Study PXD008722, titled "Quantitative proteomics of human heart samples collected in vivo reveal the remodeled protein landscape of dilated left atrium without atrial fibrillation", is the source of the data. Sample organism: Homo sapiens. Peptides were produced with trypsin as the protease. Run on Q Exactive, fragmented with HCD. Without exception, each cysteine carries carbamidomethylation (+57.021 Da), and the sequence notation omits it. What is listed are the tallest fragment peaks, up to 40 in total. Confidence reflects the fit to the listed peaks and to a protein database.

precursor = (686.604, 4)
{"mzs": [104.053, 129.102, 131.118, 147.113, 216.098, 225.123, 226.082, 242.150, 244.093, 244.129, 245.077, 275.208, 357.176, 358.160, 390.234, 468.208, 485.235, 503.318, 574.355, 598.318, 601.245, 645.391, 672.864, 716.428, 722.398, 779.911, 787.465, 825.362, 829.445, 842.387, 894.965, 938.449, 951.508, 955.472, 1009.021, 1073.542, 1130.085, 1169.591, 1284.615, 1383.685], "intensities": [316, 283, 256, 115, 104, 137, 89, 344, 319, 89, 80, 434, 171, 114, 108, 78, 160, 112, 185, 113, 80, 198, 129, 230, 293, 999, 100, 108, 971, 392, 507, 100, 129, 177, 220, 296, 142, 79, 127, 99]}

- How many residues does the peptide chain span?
  Peptide length = 25 residues.

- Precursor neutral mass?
  That works out to 2742.387 Da: (m/z − 1.00728) × 4.

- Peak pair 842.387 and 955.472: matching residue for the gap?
  Taking the difference yields 113.085, in agreement with leucine or isoleucine (L/I), residue mass 113.084.

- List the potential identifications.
  LQNEIEDLMVDVERSNAAAAALDKK (confidence 99%)

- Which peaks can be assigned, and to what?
  104.05,imm(M)
129.10,y1-H2O
147.11,y1
216.10,internal-NE-CO
225.12,b2-NH3
226.08,internal-NE-H2O
242.15,b2
244.09,internal-NE
244.13,internal-DK
245.08,internal-ED
275.21,y2
357.18,internal-NEI
358.16,internal-IED
390.23,y3
468.21,b4-NH3
485.24,b4
503.32,y4
574.36,y5
598.32,b5
645.39,y6
672.86,y13 2+
716.43,y7
722.40,y14 2+
779.91,y15 2+
787.47,y8
825.36,b7-NH3
829.45,y16 2+
842.39,b7
894.97,y17 2+
938.45,b8-NH3
951.51,y18 2+
955.47,b8
1009.02,y19 2+
1073.54,y20 2+
1130.09,y21 2+